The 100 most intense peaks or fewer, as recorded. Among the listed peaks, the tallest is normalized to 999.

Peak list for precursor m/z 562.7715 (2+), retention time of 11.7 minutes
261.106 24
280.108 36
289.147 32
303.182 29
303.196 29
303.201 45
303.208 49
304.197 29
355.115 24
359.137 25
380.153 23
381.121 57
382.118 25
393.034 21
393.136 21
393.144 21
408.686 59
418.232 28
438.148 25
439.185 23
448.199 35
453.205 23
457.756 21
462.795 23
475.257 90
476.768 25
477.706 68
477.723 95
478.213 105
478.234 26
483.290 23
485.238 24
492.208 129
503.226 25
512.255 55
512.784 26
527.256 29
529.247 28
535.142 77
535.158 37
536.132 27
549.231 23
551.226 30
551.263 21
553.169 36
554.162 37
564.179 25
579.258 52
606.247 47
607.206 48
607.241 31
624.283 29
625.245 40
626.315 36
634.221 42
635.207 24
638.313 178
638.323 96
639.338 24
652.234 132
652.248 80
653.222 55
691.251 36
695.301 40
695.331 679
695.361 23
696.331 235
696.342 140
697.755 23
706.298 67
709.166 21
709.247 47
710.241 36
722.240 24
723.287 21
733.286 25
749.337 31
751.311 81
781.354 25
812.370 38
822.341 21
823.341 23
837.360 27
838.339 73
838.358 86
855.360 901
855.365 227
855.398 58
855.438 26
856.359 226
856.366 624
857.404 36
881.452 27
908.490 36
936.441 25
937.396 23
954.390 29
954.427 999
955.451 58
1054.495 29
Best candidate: AVVC(cam)GYGDVGK (confidence 99%)
Molecular formula: C48H77N13O16S
Mass error: -4.2 ppm
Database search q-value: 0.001
From protein: Adenosylhomocysteinase (ahcY, Q9ABH0)
Measured neutral mass: 1123.528 Da
Termini: one end was not made by the enzyme
Residues the ladder does not order: V9-K11
Ion assignments: 303.201 y3 +VGK | 418.232 y4 +D | 475.257 y5 +G | 638.313 y6 +Y | 695.331 y7 +G | 855.365 y8 +C(cam) | 954.427 y9 +V | 477.723 y9++ | 527.256 y10++ +V | 822.341 b8 | 837.360 y8-H2O | 838.339 y8-NH3 | 936.441 y9-H2O | 937.396 y9-NH3 | 381.121 internal-C(cam)GY | 696.331 y7 iso1 | 823.341 b8 iso1

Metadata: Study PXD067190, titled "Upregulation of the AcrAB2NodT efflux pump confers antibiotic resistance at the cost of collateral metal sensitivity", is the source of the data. Sample origin: Caulobacter vibrioides. The protein sample was treated with trypsin for digestion. Recorded on timsTOF Pro.